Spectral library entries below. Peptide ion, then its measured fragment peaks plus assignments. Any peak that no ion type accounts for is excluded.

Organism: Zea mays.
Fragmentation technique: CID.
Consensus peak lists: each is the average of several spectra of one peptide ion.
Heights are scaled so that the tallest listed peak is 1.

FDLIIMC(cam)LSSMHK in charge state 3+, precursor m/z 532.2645
[
263.097 , 0.35 (b2)
269.105 , 0.13 (internal MH)
284.166 , 0.20 (y2)
376.180 , 0.19 (b3)
415.209 , 0.13 (y3)
455.274 , 0.16 (internal DLII)
461.266 , 0.16 (a4)
489.261 , 0.19 (b4)
502.238 , 0.36 (y4)
553.754 , 0.21 (y9^2)
589.266 , 0.65 (y5)
602.347 , 0.16 (b5)
666.832 , 0.11 (y11^2)
702.348 , 0.62 (y6)
724.341 , 0.14 (y12^2)
733.386 , 0.11 (b6)
862.383 , 0.76 (y7)
993.420 , 1.00 (y8)
1106.500 , 0.19 (y9)
1107.490 , 0.09 (y9 M+1)
]
Confidence in the match: 99%

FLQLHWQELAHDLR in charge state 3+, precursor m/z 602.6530
[
233.159 , 0.24 (a2)
288.197 , 0.65 (y2)
324.125 , 0.23 (internal AHD)
389.212 , 0.36 (b3)
452.193 , 0.16 (internal HWQ)
502.290 , 0.13 (b4)
515.924 , 0.36 (y12^3)
540.281 , 0.59 (y4)
553.619 , 0.31 (y13^3)
575.772 , 0.17 (y9-NH3^2)
584.294 , 0.70 (y9^2)
596.970 , 0.28 (prec-NH3^3)
611.319 , 0.52 (y5)
639.352 , 0.18 (b5)
652.817 , 0.70 (y10^2)
693.337 , 0.19 (b11-H2O^2)
702.345 , 0.80 (b11^2)
709.364 , 0.15 (y11^2)
724.395 , 0.29 (y6)
759.870 , 0.17 (b12^2)
764.379 , 0.26 (y12-H2O^2)
764.882 , 0.64 (y12-NH3^2)
773.389 , 1.00 (y12^2)
825.421 , 0.22 (b6)
829.928 , 0.55 (y13^2)
853.438 , 0.51 (y7)
964.471 , 0.15 (y8-NH3)
981.496 , 0.56 (y8)
1082.531 , 0.18 (b8)
1167.577 , 0.29 (y9)
]
Confidence in the match: 99%

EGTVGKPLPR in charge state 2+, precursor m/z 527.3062
[
270.102 , 0.09 (b3-H2O)
272.166 , 0.04 (y2)
288.114 , 0.09 (b3)
385.249 , 0.04 (y3)
426.191 , 0.04 (b5-H2O)
434.267 , 0.06 (y8^2)
462.777 , 0.09 (y9^2)
465.272 , 0.05 (y4-NH3)
482.301 , 0.86 (y4)
518.294 , 0.24 (prec-H2O^2)
572.290 , 0.03 (b6)
610.394 , 0.16 (y5)
650.390 , 0.05 (y6-NH3)
667.415 , 1.00 (y6)
766.481 , 0.29 (y7)
867.532 , 0.07 (y8)
924.549 , 0.04 (y9)
]
Confidence in the match: 99%

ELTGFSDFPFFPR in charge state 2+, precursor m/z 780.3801
[
272.169 , 0.19 (y2)
383.184 , 0.17 (b4-H2O)
520.271 , 0.24 (a5)
530.253 , 0.18 (b5-H2O)
548.269 , 0.12 (b5)
599.780 , 0.16 (y10-H2O^2)
659.305 , 0.22 (y11^2)
659.802 , 0.30 (y11^2 M+1)
663.350 , 0.65 (y5)
732.309 , 0.12 (b7-H2O)
750.315 , 0.15 (b7)
810.416 , 0.39 (y6)
879.374 , 0.12 (b8-H2O)
925.438 , 0.32 (y7)
926.448 , 0.34 (y7 M+1)
995.458 , 0.13 (y8-NH3)
1012.473 , 1.00 (y8)
1159.540 , 0.12 (y9)
1216.568 , 0.34 (y10)
1317.606 , 0.19 (y11)
]
Confidence in the match: 99%

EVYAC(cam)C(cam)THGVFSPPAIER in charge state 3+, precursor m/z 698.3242
[
341.691 , 0.27 (y6^2)
374.165 , 0.21 (b3-H2O)
445.201 , 0.11 (b4-H2O)
585.327 , 0.34 (y5)
622.278 , 0.36 (y16^3)
682.376 , 0.56 (y6)
735.849 , 0.21 (y13^2)
769.409 , 0.32 (y7)
815.864 , 0.56 (y14^2)
851.383 , 0.62 (y15^2)
916.477 , 0.30 (y8)
932.914 , 1.00 (y16^2)
1072.563 , 0.13 (y10)
]
Confidence in the match: 99%